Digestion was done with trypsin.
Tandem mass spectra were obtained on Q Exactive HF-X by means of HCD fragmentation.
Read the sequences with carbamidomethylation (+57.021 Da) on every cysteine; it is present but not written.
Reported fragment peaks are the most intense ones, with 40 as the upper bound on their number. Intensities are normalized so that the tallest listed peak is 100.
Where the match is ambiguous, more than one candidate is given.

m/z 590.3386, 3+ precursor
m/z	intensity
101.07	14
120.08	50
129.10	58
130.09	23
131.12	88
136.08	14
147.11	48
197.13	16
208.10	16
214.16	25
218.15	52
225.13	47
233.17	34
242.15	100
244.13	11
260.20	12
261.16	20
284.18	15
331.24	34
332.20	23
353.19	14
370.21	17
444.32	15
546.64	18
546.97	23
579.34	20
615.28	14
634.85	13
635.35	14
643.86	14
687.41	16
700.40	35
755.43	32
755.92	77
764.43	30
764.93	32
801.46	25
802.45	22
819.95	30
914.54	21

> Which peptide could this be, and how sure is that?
{"LQQLEDKLNNELLAK": 0.99}

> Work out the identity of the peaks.
y1+ at 147.11 | y2+ at 218.15 | y3+ at 331.24 | y4+ at 444.32 | y6+ at 687.41 | y7+ at 801.46 | y8+ at 914.54 | y10++ at 579.34 | y11++ at 643.86 | y12++ at 700.40 | y13++ at 764.43 | b2+ at 242.15 | b3+ at 370.21 | y1-H2O+ at 129.10 | y1-NH3+ at 130.09 | y11-H2O++ at 634.85 | y11-NH3++ at 635.35 | y13-H2O++ at 755.43 | y13-NH3++ at 755.92 | y14-NH3++ at 819.95 | b2-NH3+ at 225.13 | b3-NH3+ at 353.19 | a2+ at 214.16 | int DK at 244.13 | Q immonium at 101.07 | y13++ M+1 at 764.93